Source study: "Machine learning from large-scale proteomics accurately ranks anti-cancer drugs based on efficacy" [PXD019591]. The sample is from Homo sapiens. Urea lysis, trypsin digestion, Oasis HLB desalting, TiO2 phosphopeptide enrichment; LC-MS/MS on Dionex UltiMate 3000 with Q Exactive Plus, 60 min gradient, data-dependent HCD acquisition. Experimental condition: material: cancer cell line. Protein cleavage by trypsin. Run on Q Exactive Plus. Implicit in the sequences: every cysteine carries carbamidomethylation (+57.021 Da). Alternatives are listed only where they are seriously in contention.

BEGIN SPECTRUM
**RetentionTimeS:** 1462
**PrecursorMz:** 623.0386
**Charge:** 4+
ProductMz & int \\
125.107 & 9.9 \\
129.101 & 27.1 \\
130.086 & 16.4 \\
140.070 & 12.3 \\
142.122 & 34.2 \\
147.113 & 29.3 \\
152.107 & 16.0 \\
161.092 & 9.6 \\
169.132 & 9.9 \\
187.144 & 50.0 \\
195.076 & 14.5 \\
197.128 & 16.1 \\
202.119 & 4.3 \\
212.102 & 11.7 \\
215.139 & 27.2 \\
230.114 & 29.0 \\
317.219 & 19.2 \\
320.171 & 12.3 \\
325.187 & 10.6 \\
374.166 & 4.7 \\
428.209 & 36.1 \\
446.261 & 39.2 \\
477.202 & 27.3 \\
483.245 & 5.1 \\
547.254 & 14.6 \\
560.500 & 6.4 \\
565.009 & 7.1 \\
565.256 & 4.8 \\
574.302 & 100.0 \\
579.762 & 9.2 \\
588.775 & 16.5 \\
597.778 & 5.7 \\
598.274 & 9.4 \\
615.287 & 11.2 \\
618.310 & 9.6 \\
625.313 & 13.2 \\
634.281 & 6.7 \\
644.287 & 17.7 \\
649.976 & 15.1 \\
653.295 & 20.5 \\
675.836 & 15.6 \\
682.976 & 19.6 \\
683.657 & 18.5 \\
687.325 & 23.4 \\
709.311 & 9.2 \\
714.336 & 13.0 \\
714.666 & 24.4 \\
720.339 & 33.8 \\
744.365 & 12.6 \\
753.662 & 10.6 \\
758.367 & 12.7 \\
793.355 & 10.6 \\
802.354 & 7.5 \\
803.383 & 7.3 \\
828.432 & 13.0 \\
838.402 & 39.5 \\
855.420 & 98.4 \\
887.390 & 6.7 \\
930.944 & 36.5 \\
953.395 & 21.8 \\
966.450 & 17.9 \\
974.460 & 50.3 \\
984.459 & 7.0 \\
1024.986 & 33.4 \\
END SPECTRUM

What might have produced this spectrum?
LTQTSGQSTHTHKEPAS(+79.97)GDEGIK
ID confidence: 99%
Other possibilities: none close

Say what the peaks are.
y1-H2O = 129.10, y1-NH3 = 130.09, y1 = 147.11, a2 = 187.14, b2-H2O = 197.13, int(TQ-CO) = 202.12, int(TQ-H2O) = 212.10, b2 = 215.14, int(TQ) = 230.11, y3 = 317.22, b3-H2O = 325.19, int(QTSG) = 374.17, y9-H3PO4(2+) = 428.21, y4 = 446.26, y9(2+) = 477.20, y6 = 618.31, y12-H3PO4(2+) = 625.31, y13-H3PO4(2+) = 675.84, y7-H3PO4 = 687.33, y14-H3PO4(2+) = 744.37, y8-H3PO4 = 758.37, y14(2+) = 793.36, b8 = 803.38, y16-H3PO4(2+) = 838.40, y9-H3PO4 = 855.42, y16(2+) = 887.39, y18-H3PO4(2+) = 930.94, y9 = 953.40, y19-H3PO4(2+) = 974.46, y10-H3PO4 = 984.46, y20-H3PO4(2+) = 1024.99

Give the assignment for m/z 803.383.
m/z 803.383 is identified as b8, representing the first 8 residues (LTQTSGQS), charge 1+.

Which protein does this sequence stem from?
Proliferation marker protein Ki-67 (MKI67, P46013), residues 2622 to 2644.